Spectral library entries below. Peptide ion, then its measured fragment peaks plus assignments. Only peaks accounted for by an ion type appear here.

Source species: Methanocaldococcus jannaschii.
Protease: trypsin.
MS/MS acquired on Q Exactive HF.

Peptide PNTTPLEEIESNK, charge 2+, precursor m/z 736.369
102.055 5 immonium E
129.102 37 y(1)-18
130.087 8 y(1)-17
147.113 12 y(1)
183.149 23 internal PL-28
184.108 23 a(2)
188.104 2 internal NT-28
195.077 9 b(2)-17
198.088 6 internal NT-18
199.108 4 internal TP
211.144 20 internal PL
212.103 100 b(2)
215.140 5 internal LE-28
216.098 12 internal NT
225.123 3 internal LE-18
241.082 3 internal EE-18
243.134 13 internal LE
244.130 6 y(2)-17
259.093 12 internal EE
261.156 11 y(2)
285.157 3 a(3)
295.140 27 b(3)-18
296.121 3 b(3)-17
313.151 36 b(3)
322.178 3 internal PLE-18
330.175 3 y(3)-18
331.163 4 y(3)-17
340.187 25 internal PLE
348.188 23 y(3)
354.167 8 internal LEE-18
372.177 13 internal LEE
396.188 13 b(4)-18
414.197 5 b(4)
441.232 6 internal TPLE
459.221 11 y(4)-18
469.230 43 internal PLEE
477.230 17 y(4)
529.771 3 y(9)^2+
582.313 11 internal PLEEI
590.315 13 y(5)
701.342 3 y(6)-18
711.357 8 internal PLEEIE
719.357 10 y(6)
830.386 3 y(7)-18
848.400 10 y(7)
961.483 5 y(8)
1040.527 3 y(9)-18
1041.511 3 y(9)-17
1058.537 29 y(9)
Match confidence: 0.99

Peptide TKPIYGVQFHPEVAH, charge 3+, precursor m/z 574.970
101.071 5 immonium Q
110.071 62 immonium H
136.076 22 immonium Y
156.077 100 y(1)
209.104 9 y(2)-18
212.141 11 b(2)-18
227.117 22 y(2)
230.150 26 b(2)
320.160 5 internal YGV
334.177 4 internal IYG
374.206 6 internal PIY
397.208 14 internal PEVA
431.227 15 internal PIYG
448.218 6 internal YGVQ
455.223 4 y(4)
512.260 5 internal VQFH
534.263 8 y(5)-18
552.278 44 y(5)
569.283 7 precursor-17^3+
642.315 5 y(11)^2+
671.327 9 y(6)-18
689.333 9 y(6)
836.402 9 y(7)
947.433 6 y(8)-17
1120.546 5 y(10)
1283.620 7 y(11)
Match confidence: 0.98

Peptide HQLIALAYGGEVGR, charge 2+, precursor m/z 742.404
110.071 100 immonium H
248.115 25 b(2)-18
249.100 45 b(2)-17
266.124 83 b(2)
331.209 22 y(3)
355.235 21 internal QLI
361.199 42 b(3)-18
379.207 19 b(3)
563.321 19 b(5)
737.360 22 y(7)
808.387 32 y(8)
921.475 25 y(9)
992.517 43 y(10)
1218.676 36 y(12)
1346.745 22 y(13)
Match confidence: 0.99